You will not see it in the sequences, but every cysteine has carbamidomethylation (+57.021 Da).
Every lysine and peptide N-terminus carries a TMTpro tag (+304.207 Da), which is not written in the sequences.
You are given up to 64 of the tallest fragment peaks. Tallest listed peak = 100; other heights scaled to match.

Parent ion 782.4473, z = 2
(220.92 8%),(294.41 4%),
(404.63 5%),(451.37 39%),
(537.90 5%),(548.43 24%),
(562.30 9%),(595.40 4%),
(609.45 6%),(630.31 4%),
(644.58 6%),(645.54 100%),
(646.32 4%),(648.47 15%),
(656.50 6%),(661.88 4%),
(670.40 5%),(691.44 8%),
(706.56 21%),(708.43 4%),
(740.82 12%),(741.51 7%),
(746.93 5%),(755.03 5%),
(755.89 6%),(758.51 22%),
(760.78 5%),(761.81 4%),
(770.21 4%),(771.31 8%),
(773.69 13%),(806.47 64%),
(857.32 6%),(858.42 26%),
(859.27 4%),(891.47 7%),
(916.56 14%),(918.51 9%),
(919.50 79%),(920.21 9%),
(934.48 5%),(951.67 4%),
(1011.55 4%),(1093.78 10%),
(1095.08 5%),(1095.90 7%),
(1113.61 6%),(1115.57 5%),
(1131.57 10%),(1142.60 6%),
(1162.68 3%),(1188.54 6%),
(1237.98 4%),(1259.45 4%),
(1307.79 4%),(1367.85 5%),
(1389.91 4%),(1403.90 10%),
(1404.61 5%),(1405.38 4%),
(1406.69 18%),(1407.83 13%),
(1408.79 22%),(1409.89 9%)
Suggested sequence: QEEDIPPK (99%)
Modified residues: only the fixed ones; Chemical formula: C57[13C]14H116N12[15N]4O22; Calculated mass: 1562.8801 Da; Error: -0.0 ppm; Protein match: TRAF2 and NCK-interacting protein kinase (TNIK, Q9UKE5); Residues: 664-671; Residues whose order the peaks leave open: none
Peaks accounted for:
(220.92 8%) = unassigned,(294.41 4%) = unassigned,
(404.63 5%) = unassigned,(451.37 39%) = y1,
(537.90 5%) = unassigned,(548.43 24%) = y2,
(562.30 9%) = b2,(595.40 4%) = unassigned,
(609.45 6%) = unassigned,(630.31 4%) = unassigned,
(644.58 6%) = unassigned,(645.54 100%) = y3,
(646.32 4%) = unassigned,(648.47 15%) = unassigned,
(656.50 6%) = unassigned,(661.88 4%) = unassigned,
(670.40 5%) = unassigned,(691.44 8%) = b3,
(706.56 21%) = unassigned,(708.43 4%) = unassigned,
(740.82 12%) = unassigned,(741.51 7%) = y4-NH3,
(746.93 5%) = unassigned,(755.03 5%) = unassigned,
(755.89 6%) = unassigned,(758.51 22%) = y4,
(760.78 5%) = unassigned,(761.81 4%) = unassigned,
(770.21 4%) = unassigned,(771.31 8%) = unassigned,
(773.69 13%) = p-H2O^2+,(806.47 64%) = b4,
(857.32 6%) = unassigned,(858.42 26%) = unassigned,
(859.27 4%) = unassigned,(891.47 7%) = a5,
(916.56 14%) = unassigned,(918.51 9%) = unassigned,
(919.50 79%) = b5,(920.21 9%) = unassigned,
(934.48 5%) = unassigned,(951.67 4%) = unassigned,
(1011.55 4%) = unassigned,(1093.78 10%) = unassigned,
(1095.08 5%) = unassigned,(1095.90 7%) = unassigned,
(1113.61 6%) = unassigned,(1115.57 5%) = unassigned,
(1131.57 10%) = y7,(1142.60 6%) = unassigned,
(1162.68 3%) = unassigned,(1188.54 6%) = unassigned,
(1237.98 4%) = unassigned,(1259.45 4%) = unassigned,
(1307.79 4%) = unassigned,(1367.85 5%) = unassigned,
(1389.91 4%) = unassigned,(1403.90 10%) = unassigned,
(1404.61 5%) = unassigned,(1405.38 4%) = unassigned,
(1406.69 18%) = unassigned,(1407.83 13%) = unassigned,
(1408.79 22%) = unassigned,(1409.89 9%) = unassigned

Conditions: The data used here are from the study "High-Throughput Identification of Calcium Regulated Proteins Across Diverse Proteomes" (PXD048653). Sample from Homo sapiens. Sample conditions: strain: HEK293T; material: cell lysate, soluble fraction after heating; treatment: thermal gradient 42-62 °C (PISA); fraction: 3. Cleaved with trypsin. The instrument in this experiment was Orbitrap Eclipse; ions were fragmented by CID. Fragment m/z values are accurate only to about 0.5.